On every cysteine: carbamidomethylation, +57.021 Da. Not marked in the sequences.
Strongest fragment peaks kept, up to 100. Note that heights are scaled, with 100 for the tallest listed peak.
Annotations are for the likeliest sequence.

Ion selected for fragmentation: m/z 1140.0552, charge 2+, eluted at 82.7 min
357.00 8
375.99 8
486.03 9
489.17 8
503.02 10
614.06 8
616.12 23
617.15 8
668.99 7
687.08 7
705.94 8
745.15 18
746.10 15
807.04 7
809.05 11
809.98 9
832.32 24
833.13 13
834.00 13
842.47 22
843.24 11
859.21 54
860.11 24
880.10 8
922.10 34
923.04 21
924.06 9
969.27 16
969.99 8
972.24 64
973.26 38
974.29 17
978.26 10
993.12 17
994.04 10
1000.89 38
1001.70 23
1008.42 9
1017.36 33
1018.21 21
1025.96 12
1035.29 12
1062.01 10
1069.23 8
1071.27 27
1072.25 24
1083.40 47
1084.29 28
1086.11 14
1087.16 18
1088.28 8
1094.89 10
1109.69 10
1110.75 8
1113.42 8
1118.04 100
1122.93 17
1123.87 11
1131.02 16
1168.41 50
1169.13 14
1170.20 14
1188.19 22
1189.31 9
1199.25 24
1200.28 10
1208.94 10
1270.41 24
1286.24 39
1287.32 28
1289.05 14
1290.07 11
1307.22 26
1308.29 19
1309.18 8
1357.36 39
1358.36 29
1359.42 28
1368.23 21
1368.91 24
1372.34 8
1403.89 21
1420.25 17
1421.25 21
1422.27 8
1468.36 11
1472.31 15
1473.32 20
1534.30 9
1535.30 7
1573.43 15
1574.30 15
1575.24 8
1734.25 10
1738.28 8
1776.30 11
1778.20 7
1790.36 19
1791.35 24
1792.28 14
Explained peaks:
503.02,y4
616.12,y5 +L
745.15,y6 +E
859.21,y7 +N
972.24,y8 +L
1071.27,y9 +V
1199.25,y10 +Q
1286.24,y11 +S
1357.36,y12 +A
1472.31,y13 +D
1573.43,y14 +T
969.27,y17(2+) +FGC
1083.40,y19(2+) +PM
489.17,b4
705.94,b6 +GC
807.04,b7 +T
922.10,b8 +D
993.12,b9 +A
1307.22,b12 +SQV
1420.25,b13 +L
1534.30,b14 +N
357.00,y3-H2O
486.03,y4-NH3
1131.02,precursor-H2O(2+)
617.15,y5 13C
860.11,y7 13C
923.04,b8 13C
973.26,y8 13C
994.04,b9 13C
1200.28,y10 13C
1287.32,y11 13C
1308.29,b12 13C
1358.36,y12 13C
1535.30,b14 13C
1574.30,y14 13C
Putative peptide: LPMFGCTDASQVLNELQEVK
Confidence: confident, 99%
Calculated monoisotopic mass: 2278.0974 Da; Mass error: -0.7 ppm; Share of listed intensity explained: 42%

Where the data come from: Enzyme: trypsin. The spectra were recorded with CID fragmentation. Fragment m/z values are accurate only to about 0.5.